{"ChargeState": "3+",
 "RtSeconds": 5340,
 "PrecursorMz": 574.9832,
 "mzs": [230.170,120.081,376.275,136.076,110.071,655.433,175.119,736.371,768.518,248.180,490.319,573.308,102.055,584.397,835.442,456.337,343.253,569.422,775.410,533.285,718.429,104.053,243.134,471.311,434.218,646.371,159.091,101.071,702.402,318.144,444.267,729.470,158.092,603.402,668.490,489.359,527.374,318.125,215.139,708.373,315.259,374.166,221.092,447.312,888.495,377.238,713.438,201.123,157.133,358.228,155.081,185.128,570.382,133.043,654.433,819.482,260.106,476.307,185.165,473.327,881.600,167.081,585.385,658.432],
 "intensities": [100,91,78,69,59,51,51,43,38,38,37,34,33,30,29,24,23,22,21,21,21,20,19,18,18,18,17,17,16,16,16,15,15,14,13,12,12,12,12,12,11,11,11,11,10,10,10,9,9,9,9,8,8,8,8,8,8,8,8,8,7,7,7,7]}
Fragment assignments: 175.119 is y1 | 434.218 is y3 | 533.285 is y4 | 646.371 is y5 | 775.410 is y6 | 888.495 is y7 | 444.267 is b2 | 573.308 is b3 | 736.371 is b4 | 835.442 is b5 | 158.092 is y1-NH3 | 318.125 is y2-NH3 | 708.373 is a4 | 102.055 is immonium E | 133.043 is immonium C(cam) | 136.076 is immonium Y | 230.170 is whole tag
Call: (tmt)-VDEYVLELVVC(cam)R (0.99)
Matched intensity: 36%
Backbone bonds with an ion: 9 of 11
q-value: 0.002
Source protein: Uridylate-specific endoribonuclease (si:dkey-222f8.3, A0A669BL65)
Position in protein: 259-270
Protein's organism: Oreochromis niloticus
Precursor neutral mass: 1721.928 Da

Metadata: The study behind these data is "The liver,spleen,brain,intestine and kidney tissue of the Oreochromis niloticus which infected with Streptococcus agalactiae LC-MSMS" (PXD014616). Sample: Oreochromis niloticus niloticus. Recorded for this sample: fraction: 10. The protein sample was treated with trypsin for digestion. MS/MS on Q Exactive, fragmentation by HCD.